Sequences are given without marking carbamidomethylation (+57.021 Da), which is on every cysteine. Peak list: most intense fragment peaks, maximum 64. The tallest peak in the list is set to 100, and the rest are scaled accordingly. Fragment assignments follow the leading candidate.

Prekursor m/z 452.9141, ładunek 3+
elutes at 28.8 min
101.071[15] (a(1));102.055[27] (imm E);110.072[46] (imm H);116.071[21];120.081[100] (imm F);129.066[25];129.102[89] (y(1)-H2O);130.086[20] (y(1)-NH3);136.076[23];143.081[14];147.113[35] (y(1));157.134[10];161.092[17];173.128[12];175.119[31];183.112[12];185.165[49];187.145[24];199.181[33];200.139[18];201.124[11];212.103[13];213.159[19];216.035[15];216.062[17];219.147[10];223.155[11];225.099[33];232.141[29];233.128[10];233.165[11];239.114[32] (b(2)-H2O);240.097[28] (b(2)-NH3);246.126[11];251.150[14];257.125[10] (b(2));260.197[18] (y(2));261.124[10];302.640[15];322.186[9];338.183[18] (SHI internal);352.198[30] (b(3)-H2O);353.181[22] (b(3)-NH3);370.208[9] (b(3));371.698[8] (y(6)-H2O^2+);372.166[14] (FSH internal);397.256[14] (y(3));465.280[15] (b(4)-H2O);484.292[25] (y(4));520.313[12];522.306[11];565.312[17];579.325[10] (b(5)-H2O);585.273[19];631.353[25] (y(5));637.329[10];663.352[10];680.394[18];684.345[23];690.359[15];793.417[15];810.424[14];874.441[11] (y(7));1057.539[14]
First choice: QQLINEFSHIK
Probability: 0.99
Calculated mass: 1355.7197 Da
Error: +0.5 ppm
Explained intensity: 47%
Cleavages seen: 8 of 10
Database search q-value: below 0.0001
Species: Echinococcus multilocularis
Observed mass: 1355.720 Da
Residues the ladder does not order: N5-E6

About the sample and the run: Organism(s): Echinococcus multilocularis. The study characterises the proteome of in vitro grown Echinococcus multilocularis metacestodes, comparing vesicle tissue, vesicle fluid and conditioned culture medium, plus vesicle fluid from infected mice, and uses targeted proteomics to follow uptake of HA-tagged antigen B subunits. Experimental condition: material: metacestode vesicle tissue; method: nanoLC C18, Q Exactive, data-dependent label-free. Protein digestion was performed with trypsin. Fragmentation by HCD.